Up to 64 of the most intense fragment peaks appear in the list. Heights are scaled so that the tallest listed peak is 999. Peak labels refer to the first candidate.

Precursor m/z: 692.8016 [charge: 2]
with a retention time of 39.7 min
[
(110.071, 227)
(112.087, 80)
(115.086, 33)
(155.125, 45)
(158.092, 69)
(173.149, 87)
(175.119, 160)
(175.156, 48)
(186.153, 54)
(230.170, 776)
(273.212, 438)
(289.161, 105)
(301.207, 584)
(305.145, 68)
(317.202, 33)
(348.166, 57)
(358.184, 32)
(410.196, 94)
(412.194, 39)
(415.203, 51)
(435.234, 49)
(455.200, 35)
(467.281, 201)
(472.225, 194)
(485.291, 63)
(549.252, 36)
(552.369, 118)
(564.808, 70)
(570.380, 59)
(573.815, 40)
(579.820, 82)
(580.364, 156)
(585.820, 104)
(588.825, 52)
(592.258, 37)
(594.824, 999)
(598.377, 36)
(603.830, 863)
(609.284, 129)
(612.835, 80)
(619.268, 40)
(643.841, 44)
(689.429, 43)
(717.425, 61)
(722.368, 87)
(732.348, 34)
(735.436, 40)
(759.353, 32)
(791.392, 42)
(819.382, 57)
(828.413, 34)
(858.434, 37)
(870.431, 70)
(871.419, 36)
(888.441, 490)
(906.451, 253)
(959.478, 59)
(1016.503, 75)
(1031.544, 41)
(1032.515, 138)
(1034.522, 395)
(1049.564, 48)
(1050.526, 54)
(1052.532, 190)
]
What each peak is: 175.119 = y1 +R | 289.161 = y3 +GG | 301.207 = b1 +(+229.16)-A | 158.092 = y1-NH3 | 358.184 = y4-H3PO4 | 415.203 = y5-H3PO4 | 472.225 = y6-H3PO4 | 609.284 = y7-H3PO4 | 305.145 = y7-H3PO4++ | 722.368 = y8-H3PO4 | 467.281 = b3-H3PO4 | 580.364 = b4-H3PO4 | 717.425 = b5-H3PO4 | 273.212 = a1 | 110.071 = Imm-H | 112.087 = Imm-R-NH3 | 230.170 = intact tag
Candidate: (+229.16)-APS(+79.97)IHGGS(+79.97)GGR (0.99)
PTMs: a TMT 6/10/11-plex tag on the N-terminus, phosphorylation on S3 and phosphorylation on S8
Formula: C48[13C]4H88N17[15N]O22P2
Theoretical neutral mass: 1383.5900 Da
Mass error: -1.0 ppm
Matched intensity: 38%
Bonds covered: 3 of 10
Precursor neutral mass: 1383.589 Da

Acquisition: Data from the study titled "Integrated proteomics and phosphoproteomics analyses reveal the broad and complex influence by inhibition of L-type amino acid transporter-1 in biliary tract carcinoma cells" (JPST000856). Source organism: Homo sapiens. Proteins were subjected to digestion with trypsin. The mass spectrometer was Q Exactive.